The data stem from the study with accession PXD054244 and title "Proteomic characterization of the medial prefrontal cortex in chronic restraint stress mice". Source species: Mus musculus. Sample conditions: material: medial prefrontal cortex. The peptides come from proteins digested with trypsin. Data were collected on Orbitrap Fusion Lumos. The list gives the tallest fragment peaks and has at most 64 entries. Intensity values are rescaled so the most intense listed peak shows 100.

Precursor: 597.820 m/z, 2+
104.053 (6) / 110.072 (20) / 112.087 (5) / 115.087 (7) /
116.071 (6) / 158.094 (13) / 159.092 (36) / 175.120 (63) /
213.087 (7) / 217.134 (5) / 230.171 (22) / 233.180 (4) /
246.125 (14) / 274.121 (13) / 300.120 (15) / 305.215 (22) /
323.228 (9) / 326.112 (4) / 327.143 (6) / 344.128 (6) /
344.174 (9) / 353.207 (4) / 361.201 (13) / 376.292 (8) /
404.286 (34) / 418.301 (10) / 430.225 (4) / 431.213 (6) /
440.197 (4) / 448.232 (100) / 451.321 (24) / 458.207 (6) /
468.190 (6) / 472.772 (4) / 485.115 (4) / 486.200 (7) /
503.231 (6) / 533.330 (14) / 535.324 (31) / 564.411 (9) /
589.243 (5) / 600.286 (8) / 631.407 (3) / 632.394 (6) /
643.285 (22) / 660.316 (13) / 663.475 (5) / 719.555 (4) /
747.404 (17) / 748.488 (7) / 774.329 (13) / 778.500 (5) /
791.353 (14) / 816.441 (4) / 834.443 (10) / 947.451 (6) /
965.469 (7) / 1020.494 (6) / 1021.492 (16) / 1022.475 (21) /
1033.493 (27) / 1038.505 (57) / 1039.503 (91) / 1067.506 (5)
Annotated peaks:
- y1+ +R, 175.120
- y2+ +W, 361.201
- y3+ +S, 448.232
- y5+ +PD, 660.316
- y6+ +M, 791.353
- b1+ +[TMTpro]-V, 404.286
- b2+ +M, 535.324
- b4+ +PD, 747.404
- b5+ +S, 834.443
- y1-NH3+, 158.094
- y2-NH3+, 344.174
- y3-H2O+, 430.225
- y5-NH3+, 643.285
- y6-NH3+, 774.329
- a1+, 376.292
- internal PD, 213.087
- internal SW-CO, 246.125
- internal SW, 274.121
- internal PDS, 300.120
- internal MPD, 344.128
- internal PDSW, 486.200
- Imm-M, 104.053
- Imm-R-NH3, 112.087
- Imm-W, 159.092
- intact tag, 305.215
Possible peptides:
1. [TMTpro]-VMPDSWR: 0.95
Matched intensity: 52% | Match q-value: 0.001 | Protein: Phosphatidylserine lipase ABHD16A (Abhd16a, Q9Z1Q2) | Species: Mus musculus | Measured neutral mass: 1193.625 Da | Stretches of unproven order: P3-D4